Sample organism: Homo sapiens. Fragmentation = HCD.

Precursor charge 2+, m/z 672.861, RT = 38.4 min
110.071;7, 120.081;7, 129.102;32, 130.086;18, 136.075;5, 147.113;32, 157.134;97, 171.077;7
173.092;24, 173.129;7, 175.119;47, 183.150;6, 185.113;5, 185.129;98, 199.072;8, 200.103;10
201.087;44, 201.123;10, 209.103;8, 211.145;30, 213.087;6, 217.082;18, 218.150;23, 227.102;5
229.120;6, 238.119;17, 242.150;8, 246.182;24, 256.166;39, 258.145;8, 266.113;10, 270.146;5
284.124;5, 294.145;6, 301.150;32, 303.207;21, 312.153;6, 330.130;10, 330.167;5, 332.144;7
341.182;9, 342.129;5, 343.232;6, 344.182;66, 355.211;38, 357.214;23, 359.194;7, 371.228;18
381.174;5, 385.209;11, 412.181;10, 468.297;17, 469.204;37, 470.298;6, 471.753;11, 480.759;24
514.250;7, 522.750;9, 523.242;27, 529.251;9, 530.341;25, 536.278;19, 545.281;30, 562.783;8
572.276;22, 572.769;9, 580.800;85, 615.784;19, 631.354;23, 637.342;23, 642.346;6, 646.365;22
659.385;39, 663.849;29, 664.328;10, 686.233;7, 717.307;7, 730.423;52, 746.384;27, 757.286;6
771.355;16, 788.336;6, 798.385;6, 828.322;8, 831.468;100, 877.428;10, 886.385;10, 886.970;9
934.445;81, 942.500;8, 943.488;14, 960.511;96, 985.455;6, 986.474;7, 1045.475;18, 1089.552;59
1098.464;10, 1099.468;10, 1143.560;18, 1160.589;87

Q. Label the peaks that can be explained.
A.
- y1, 175.119
- y4, 530.341
- y5, 659.385
- y6, 730.423
- y7, 831.468
- y8, 960.511
- y8++, 480.759
- y9, 1089.552
- y9++, 545.281
- y10, 1160.589
- y10++, 580.800
- y11++, 637.342
- b2, 185.129
- b3, 256.166
- b4, 385.209
- b5, 514.250
- y8-H2O, 942.500
- y8-NH3, 943.488
- y8-H2O++, 471.753
- y9-H2O++, 536.278
- y10-NH3, 1143.560
- a2, 157.134
- a4, 357.214
- prec-H2O++, 663.849
- internal TA, 173.092
- internal AE, 201.087
- internal AEE, 330.130

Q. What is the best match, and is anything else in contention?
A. ALAEETAQ(+0.98)NLKR
Conf.: 98%
Not ruled out: n/a